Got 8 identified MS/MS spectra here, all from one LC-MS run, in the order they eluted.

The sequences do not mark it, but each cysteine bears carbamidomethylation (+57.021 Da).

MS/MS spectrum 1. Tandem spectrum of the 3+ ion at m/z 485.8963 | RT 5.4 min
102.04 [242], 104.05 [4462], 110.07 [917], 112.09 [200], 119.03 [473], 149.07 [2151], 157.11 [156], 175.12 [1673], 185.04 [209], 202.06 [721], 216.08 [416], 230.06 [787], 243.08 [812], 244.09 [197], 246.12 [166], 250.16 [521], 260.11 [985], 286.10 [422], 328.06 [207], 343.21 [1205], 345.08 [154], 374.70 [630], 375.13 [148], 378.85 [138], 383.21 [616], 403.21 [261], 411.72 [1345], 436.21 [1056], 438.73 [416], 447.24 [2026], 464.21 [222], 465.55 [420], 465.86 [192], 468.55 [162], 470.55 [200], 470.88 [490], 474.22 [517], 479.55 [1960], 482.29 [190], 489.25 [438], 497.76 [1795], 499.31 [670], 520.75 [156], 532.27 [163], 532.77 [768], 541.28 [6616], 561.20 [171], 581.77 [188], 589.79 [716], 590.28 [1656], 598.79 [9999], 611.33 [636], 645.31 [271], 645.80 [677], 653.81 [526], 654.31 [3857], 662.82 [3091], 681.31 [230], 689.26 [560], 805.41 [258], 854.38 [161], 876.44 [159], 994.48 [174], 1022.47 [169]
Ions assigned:
y1 +R	175.12
y3 +PA	343.21
y4 +R	499.31
y4++	250.16
y6++ +HE	383.21
y7++ +G	411.72
y8++ +A	447.24
y9++ +T	497.76
y10++ +S	541.28
y11++ +D	598.79
y12++ +Q	662.82
b2 +MQ	260.11
b3 +D	375.13
y1-H2O	157.11
y4-NH3	482.29
y5-NH3	611.33
y6-NH3++	374.70
y7-NH3	805.41
y7-NH3++	403.21
y8-NH3	876.44
y8-NH3++	438.73
y9-NH3++	489.25
y10-H2O++	532.27
y10-NH3++	532.77
y11-H2O++	589.79
y11-NH3++	590.28
y12-H2O++	653.81
y12-NH3++	654.31
b2-NH3	243.08
internal-QD	244.09
imm. M	104.05
imm. H	110.07
imm. R-NH3	112.09
Best hit: MQDSTAGHERPAR
ID confidence: 0.99
Runners-up: none found
Molecular formula: C57H94N22O21S; Calculated mass: 1454.6685 Da

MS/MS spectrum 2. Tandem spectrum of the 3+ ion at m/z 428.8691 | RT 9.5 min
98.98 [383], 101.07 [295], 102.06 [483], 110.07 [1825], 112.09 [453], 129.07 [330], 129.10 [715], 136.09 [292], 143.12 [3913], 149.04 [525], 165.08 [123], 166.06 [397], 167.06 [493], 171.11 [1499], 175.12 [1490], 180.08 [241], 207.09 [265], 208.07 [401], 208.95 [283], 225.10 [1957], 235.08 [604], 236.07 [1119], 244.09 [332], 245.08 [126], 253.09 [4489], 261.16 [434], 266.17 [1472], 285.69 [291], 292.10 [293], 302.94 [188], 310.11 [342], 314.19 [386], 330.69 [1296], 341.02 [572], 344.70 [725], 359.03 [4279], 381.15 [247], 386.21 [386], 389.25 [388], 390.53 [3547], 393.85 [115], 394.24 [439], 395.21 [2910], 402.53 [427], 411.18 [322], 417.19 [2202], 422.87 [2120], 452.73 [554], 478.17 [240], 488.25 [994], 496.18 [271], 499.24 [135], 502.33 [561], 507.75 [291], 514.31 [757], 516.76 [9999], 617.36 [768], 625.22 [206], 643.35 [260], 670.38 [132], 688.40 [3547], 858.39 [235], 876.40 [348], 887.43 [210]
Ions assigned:
y1 +R	175.12
y4++ +SIR	266.17
y5++ +E	330.69
y6++ +E	395.21
y7++ +D	452.73
y8++ +A	488.25
y9++ +G	516.76
y10+++ +H	390.53
b2 +DH	253.09
b3 +G	310.11
b4 +A	381.15
b5 +D	496.18
b6 +E	625.22
y2-NH3	314.19
y4-NH3	514.31
y5-NH3	643.35
y6-H2O++	386.21
y7-NH3	887.43
y9-H2O++	507.75
b2-H2O	235.08
b3-H2O	292.10
b5-H2O	478.17
a2	225.10
precursor-H2O+++	422.87
internal-GA-CO	101.07
internal-GA	129.07
internal-GAD	244.09
internal-DE	245.08
imm. E	102.06
imm. H	110.07
imm. R-NH3	112.09
Best hit: DHGADEESIRR
ID confidence: 0.99
Runners-up: none found
Molecular formula: C50H81N19O21; Calculated mass: 1283.5854 Da
Apparently also in the isolation window: AVADIKGGK (2+), giving b2 171.11, y3 261.16, y4 389.25, y5 502.33, y6 617.36, y7 688.40

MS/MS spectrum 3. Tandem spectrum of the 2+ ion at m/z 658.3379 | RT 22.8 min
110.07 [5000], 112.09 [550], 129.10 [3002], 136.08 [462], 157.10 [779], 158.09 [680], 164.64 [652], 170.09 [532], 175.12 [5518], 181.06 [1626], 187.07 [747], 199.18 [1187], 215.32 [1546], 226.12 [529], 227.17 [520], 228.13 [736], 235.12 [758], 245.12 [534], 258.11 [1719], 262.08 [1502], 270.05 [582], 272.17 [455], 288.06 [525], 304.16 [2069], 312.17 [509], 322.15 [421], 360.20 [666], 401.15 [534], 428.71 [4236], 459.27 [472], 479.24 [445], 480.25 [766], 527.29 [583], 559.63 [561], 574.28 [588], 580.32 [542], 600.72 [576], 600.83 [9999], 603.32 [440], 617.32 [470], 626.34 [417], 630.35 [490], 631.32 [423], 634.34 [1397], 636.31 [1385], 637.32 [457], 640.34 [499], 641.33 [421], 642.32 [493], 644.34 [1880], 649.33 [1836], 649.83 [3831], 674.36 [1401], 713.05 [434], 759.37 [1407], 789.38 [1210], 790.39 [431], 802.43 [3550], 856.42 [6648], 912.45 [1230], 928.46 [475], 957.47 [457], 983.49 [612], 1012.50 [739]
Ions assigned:
y1 +R	175.12
y6	603.32
y7 +A	674.36
y8 +D	789.38
y12++	600.83
b2 +DA	187.07
b3 +A	258.11
b5 +LR	527.29
b6 +D	642.32
b9 +AAQ	912.45
b10 +A	983.49
y1-NH3	158.09
y2-NH3	245.12
y9-NH3	928.46
precursor-H2O++	649.33
precursor-NH3++	649.83
imm. R-NH3	112.09
Best hit: DAALRDAAQAASR
ID confidence: 0.99
Runners-up: none found
Molecular formula: C52H90N20O20; Calculated mass: 1314.6640 Da

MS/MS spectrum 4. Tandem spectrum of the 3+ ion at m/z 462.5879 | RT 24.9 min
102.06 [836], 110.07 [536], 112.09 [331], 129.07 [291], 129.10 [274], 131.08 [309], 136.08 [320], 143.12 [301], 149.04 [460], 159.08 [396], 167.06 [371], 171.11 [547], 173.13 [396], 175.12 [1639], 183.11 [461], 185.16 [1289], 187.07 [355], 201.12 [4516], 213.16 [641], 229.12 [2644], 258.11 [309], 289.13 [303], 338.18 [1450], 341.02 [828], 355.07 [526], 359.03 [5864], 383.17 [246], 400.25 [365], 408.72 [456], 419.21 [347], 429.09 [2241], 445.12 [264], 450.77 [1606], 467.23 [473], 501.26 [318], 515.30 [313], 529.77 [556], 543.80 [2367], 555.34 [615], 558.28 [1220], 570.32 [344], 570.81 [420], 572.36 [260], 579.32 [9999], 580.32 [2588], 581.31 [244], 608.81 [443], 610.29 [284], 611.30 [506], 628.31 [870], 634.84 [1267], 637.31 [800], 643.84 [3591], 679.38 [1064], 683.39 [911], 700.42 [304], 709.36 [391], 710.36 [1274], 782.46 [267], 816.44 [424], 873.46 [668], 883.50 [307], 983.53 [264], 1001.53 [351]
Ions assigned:
y1 +R	175.12
y5	572.36
y6 +Q	700.42
y7++ +V	400.25
y8++ +T	450.77
y9++ +E	515.30
y10++ +G	543.80
y11++ +A	579.32
y12++ +E	643.84
b2 +VE	229.12
y5-NH3	555.34
y6-NH3	683.39
y7-NH3	782.46
y11-H2O++	570.32
y11-NH3++	570.81
y12-H2O++	634.84
a2	201.12
internal-AG	129.07
internal-GE-CO	159.08
internal-GE	187.07
internal-EAG	258.11
imm. E	102.06
imm. R-NH3	112.09
Best hit: VEAGETVQGALRR
ID confidence: 0.99
Runners-up: none found
Molecular formula: C57H100N20O20; Calculated mass: 1384.7423 Da
Apparently also in the isolation window: IGTGGGAGHVIEYR (3+), giving b2 171.11, y2 338.18, y3 467.23, y5 679.38, y6 816.44, y7 873.46

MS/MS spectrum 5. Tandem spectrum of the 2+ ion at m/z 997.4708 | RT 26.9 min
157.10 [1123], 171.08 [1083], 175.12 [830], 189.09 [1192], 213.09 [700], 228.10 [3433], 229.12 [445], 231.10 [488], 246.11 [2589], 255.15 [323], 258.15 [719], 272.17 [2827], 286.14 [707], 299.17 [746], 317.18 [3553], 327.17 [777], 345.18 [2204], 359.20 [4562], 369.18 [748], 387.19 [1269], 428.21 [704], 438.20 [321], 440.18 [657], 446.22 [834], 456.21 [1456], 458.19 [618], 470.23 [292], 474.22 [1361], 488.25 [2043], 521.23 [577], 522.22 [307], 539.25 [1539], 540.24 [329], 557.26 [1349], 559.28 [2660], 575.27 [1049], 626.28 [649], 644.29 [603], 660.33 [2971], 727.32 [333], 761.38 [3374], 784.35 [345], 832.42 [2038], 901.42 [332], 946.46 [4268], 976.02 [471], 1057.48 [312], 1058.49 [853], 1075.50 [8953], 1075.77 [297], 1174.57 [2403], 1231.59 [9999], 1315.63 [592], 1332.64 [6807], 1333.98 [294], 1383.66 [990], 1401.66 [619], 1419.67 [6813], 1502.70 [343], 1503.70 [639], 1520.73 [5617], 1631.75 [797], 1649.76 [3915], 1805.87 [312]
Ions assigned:
y1 +R	175.12
y2 +P	272.17
y3 +S	359.20
y4 +E	488.25
y5 +A	559.28
y6 +T	660.33
y7 +T	761.38
y8 +A	832.42
y9 +N	946.46
y10 +E	1075.50
y11 +V	1174.57
y12 +G	1231.59
y13 +T	1332.64
y14 +S	1419.67
y15 +T	1520.73
y16 +E	1649.76
b2 +ST	189.09
b3 +G	246.11
b4 +V	345.18
b5 +E	474.22
b6 +T	575.27
y2-NH3	255.15
y14-H2O	1401.66
y15-H2O	1502.70
y15-NH3	1503.70
y16-H2O	1631.75
b2-H2O	171.08
b3-H2O	228.10
b4-H2O	327.17
b5-H2O	456.21
b6-H2O	557.26
b7-H2O	644.29
b10-H2O	901.42
a4	317.18
a5	446.22
internal-GV	157.10
internal-ET-H2O	213.09
internal-VE	229.12
internal-ET	231.10
internal-TGV	258.15
internal-GVE	286.14
internal-TGVE	387.19
Best hit: STGVETSTGVENATTAESPR
ID confidence: 0.99
Runners-up: none found
Molecular formula: C79H132N24O36; Calculated mass: 1992.9236 Da

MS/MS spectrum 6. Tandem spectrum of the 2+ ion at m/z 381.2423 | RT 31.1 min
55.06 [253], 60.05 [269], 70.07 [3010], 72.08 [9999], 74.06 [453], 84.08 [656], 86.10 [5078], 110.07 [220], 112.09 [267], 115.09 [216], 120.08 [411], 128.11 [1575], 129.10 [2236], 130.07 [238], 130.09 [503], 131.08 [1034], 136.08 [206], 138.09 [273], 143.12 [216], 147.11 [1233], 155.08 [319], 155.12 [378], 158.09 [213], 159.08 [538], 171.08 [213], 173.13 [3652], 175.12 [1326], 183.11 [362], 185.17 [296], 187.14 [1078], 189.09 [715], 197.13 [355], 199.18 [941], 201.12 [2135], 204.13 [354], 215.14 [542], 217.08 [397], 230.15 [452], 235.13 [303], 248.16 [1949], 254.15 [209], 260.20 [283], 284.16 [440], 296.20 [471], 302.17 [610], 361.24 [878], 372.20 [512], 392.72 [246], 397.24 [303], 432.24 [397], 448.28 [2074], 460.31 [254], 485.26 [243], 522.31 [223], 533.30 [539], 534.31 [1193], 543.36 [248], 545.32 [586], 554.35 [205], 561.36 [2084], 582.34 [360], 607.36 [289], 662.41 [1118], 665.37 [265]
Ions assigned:
y1 +K	147.11
y2 +T	248.16
y3 +L	361.24
y4 +S	448.28
y5 +I	561.36
y6 +T	662.41
b2 +VT	201.12
y1-H2O	129.10
y1-NH3	130.09
y2-H2O	230.15
y5-H2O	543.36
b2-H2O	183.11
b3-H2O	296.20
a2	173.13
internal-TI-CO	187.14
internal-TI-H2O	197.13
internal-TI	215.14
internal-TIS-H2O	284.16
internal-TIS	302.17
imm. S	60.05
imm. V	72.08
imm. T	74.06
imm. K-NH3	84.08
imm. L/I	86.10
Best hit: VTISLTK
ID confidence: 0.99
Runners-up: none found
Molecular formula: C34H64N8O11; Calculated mass: 760.4695 Da

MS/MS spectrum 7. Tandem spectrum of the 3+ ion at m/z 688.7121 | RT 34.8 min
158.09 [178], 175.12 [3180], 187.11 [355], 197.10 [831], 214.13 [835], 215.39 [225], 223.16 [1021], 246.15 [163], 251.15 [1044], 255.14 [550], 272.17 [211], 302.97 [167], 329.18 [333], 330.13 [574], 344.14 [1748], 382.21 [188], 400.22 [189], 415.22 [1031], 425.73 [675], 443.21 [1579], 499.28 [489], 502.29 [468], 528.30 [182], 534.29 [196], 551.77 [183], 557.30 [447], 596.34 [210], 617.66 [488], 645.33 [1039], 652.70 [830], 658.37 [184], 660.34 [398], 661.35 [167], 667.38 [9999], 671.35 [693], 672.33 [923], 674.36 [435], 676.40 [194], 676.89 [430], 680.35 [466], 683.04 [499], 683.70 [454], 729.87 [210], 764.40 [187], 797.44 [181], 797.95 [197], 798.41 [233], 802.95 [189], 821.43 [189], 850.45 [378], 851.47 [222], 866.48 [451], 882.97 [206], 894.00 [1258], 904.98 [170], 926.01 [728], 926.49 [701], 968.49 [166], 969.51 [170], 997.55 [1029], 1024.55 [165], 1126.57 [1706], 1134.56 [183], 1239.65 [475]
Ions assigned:
y1 +R	175.12
y2 +P	272.17
y5 +PST	557.30
y9	997.55
y9++	499.28
y12++ +VVR	676.40
y17++	926.01
b2 +GR	214.13
b10++	534.29
b15++	802.95
y1-NH3	158.09
y2-NH3	255.14
y12-H2O++	667.38
y17-CH4SO++	894.00
b2-NH3	197.10
precursor-NH3+++	683.04
Best hit: GRPGPM[+15.9949]TVVRPPFVPSTPR
ID confidence: 0.90
Runners-up: none found
Molecular formula: C92H150N28O24S; Calculated mass: 2063.1098 Da

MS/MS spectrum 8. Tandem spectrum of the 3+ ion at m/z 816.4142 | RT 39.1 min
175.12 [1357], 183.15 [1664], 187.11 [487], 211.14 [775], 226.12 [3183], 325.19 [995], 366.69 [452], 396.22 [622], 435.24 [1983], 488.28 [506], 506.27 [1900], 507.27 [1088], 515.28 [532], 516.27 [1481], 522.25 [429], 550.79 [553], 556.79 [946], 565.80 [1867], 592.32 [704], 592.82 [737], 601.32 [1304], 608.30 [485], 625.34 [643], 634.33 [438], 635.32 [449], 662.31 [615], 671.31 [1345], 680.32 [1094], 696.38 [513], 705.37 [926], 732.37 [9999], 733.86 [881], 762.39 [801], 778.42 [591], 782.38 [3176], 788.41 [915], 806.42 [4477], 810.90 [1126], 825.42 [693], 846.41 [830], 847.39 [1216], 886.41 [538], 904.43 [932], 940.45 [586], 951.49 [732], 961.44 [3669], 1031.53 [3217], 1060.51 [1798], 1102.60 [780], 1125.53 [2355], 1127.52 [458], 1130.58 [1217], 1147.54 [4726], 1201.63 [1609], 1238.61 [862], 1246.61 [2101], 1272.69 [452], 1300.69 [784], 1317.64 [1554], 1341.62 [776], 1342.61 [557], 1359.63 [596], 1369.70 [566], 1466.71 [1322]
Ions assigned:
y1 +R	175.12
y3 +PY	435.24
y4 +A	506.27
y5 +E	635.32
y6 +P	732.37
y6++	366.69
y7 +D	847.39
y8 +N	961.44
y9 +V	1060.51
y10 +S	1147.54
y11 +V	1246.61
y12 +A	1317.64
b5	634.33
b6 +A	705.37
b7 +T	806.42
b9 +PQ	1031.53
b9++	516.27
b10++ +V	565.80
b11 +A	1201.63
b11++	601.32
b7-H2O	788.41
b9-H2O++	507.27
b10-H2O++	556.79
b11-H2O++	592.32
a7	778.42
internal-VS	187.11
internal-PQ	226.12
internal-PQV	325.19
internal-PQVA	396.22
b11-H2O++ isotope	592.82
Best hit: YRNVTATPQVAVSVNDPEAPYR
ID confidence: 0.99
Runners-up: none found
Molecular formula: C107H167N31O35; Calculated mass: 2446.2241 Da

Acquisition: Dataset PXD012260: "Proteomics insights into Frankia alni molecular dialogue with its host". Organism: Frankia alni ACN14a. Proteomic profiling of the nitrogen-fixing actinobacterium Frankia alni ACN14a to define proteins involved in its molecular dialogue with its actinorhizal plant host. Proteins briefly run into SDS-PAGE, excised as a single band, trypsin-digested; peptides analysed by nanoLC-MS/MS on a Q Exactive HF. Experimental condition: strain: ACN14a. The peptides result from digestion with trypsin.